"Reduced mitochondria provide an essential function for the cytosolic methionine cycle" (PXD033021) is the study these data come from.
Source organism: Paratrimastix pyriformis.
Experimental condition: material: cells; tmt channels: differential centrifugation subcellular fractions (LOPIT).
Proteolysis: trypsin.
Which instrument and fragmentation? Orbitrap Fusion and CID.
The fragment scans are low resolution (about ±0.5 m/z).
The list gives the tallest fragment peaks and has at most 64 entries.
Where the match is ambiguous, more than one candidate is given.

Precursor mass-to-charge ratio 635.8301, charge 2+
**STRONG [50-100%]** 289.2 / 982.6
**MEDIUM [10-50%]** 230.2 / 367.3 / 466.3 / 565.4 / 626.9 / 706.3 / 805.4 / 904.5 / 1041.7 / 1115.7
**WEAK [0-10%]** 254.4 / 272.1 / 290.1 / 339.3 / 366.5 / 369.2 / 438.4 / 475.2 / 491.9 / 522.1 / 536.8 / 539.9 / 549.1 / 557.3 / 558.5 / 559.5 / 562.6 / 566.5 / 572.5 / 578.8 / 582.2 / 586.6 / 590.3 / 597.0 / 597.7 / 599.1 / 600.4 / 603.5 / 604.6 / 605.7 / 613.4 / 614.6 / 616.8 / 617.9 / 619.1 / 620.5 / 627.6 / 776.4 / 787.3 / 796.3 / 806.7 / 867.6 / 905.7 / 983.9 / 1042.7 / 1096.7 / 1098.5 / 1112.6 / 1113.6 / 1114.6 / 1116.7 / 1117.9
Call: (+229.16)-HVVAC(+57.02)ADGGR
Confidence: almost certain
Formula: C49[13C]4H88N17[15N]O16S; Calculated monoisotopic mass: 1269.6451 Da; Backbone bonds with an ion: 6 of 9; Taxon: Paratrimastix pyriformis; Precursor neutral mass: 1269.646 Da; Stretches of unproven order: A4-A6
Labelled peaks: 982.6: b7, 289.2: y3, 904.5: y9, 805.4: y8, 466.3: b2, 565.4: b3, 367.3: b1, 626.9: p-H2O²⁺, 706.3: y7, 339.3: a1, 1096.7: b9, 867.6: b6, 438.4: a2, 905.7: y9 13C, 566.5: b3 13C